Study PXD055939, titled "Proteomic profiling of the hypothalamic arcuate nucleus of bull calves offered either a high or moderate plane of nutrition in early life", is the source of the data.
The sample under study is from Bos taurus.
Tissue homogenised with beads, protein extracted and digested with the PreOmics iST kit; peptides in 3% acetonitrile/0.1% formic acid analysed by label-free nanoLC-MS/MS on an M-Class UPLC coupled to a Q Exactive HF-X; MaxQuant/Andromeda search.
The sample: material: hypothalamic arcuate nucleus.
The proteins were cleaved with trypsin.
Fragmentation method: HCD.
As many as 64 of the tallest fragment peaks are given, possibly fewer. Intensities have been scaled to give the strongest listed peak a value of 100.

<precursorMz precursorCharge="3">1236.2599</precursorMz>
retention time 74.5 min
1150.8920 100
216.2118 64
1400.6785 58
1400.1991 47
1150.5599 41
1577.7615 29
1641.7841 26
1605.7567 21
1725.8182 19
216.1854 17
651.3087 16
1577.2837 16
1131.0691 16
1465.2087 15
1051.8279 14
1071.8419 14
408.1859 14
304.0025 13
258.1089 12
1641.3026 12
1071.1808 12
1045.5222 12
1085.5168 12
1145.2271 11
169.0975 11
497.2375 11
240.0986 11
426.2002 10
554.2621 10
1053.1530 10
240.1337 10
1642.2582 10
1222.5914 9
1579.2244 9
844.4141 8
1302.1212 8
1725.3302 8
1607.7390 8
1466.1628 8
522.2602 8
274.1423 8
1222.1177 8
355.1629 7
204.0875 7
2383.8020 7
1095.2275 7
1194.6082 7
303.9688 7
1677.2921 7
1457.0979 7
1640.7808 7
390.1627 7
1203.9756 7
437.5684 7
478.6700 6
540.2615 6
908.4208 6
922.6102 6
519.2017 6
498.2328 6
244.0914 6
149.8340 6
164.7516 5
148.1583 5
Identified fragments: 1085.52 [y9]; 1222.12 [y23^2]; 1302.12 [y24^2]; 1400.20 [y26^2]; 1577.28 [y30^2]; 1605.76 [y31^2]; 1641.30 [y32^2]; 1725.33 [y34^2]; 1150.56 [y34^3]; 258.11 [b2]; 355.16 [b3]; 426.20 [b4]; 497.24 [b5]; 554.26 [b6]; 651.31 [b7]; 908.42 [b10]; 240.10 [b2-H2O]; 408.19 [b4-H2O]; 1640.78 [b33-H2O^2]; 240.13 [internal-PAA]; 1150.89 [y34^3 iso1]; 1725.82 [y34^2 iso1]
Possible identities:
  EQPAAGPGAEPVC(+57.02)GPAETARPPVPAVDFGNTQEAYR, 90%
Theoretical neutral mass: 3705.7482 Da
Share of listed intensity explained: 44%
Backbone bonds with an ion: 10 of 35
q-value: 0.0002
From protein: Proline dehydrogenase 1, mitochondrial (PRODH, Q148G5)
Protein positions: 28-63
Organism: Bos taurus